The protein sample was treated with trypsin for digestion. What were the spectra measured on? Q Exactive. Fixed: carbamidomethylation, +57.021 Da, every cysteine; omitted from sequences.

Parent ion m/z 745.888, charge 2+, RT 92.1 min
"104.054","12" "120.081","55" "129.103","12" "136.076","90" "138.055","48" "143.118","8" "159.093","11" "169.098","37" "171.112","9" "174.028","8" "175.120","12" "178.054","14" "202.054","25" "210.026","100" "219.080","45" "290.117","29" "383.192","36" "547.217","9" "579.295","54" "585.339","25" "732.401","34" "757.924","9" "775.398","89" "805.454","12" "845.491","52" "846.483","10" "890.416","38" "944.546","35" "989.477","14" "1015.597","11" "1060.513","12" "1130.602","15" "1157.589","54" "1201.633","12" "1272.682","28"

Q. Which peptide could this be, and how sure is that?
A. {"AM(ox)AADAVLFGAVGGPK": "very high"}

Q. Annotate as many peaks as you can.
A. 120.081 (imm. F), 845.491 (y9), 219.080 (b2), 944.546 (y10), 732.401 (y8), 290.117 (b3), 1272.682 (y14), 585.339 (y7), 1130.602 (y12), 104.054 (imm. M), 129.103 (y1-H2O), 1015.597 (y11), 547.217 (b6)

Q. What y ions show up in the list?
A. y7, y8, y9, y10, y11, y12 and y14.

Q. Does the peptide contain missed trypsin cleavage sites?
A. Missed cleavages: none.